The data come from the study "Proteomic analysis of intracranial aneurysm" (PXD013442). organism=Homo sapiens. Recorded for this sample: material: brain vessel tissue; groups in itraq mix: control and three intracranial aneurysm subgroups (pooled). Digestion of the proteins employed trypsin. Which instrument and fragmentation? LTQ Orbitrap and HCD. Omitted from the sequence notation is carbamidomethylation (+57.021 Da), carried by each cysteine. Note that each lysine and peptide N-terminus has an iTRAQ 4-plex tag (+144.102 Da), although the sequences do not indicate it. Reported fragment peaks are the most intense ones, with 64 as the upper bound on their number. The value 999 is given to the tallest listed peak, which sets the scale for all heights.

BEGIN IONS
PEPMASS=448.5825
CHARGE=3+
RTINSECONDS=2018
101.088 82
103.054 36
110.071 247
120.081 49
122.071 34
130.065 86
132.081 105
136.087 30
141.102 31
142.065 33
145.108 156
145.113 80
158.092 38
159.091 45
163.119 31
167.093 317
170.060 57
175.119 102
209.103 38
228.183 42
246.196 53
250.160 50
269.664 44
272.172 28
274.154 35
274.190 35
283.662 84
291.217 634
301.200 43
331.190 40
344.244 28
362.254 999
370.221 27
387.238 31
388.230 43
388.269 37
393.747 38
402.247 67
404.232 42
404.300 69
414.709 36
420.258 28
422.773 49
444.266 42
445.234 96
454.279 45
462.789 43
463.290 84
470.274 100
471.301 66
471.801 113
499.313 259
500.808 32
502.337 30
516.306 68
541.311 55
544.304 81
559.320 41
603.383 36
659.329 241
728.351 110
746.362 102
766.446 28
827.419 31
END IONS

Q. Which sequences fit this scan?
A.
1. WNVDSVHAK (confidence 0.99)

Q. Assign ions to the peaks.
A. immonium H = 110.071, whole tag = 145.108, immonium W = 159.091, int. HA = 209.103, y3 2+ = 250.160, y1-NH3 = 274.190, y1 = 291.217, b1 = 331.190, y2-H2O = 344.244, y2 = 362.254, b2 = 445.234, y3 = 499.313, a3 = 516.306, b3 = 544.304, b4 = 659.329, b5-H2O = 728.351, b5 = 746.362, b6-H2O = 827.419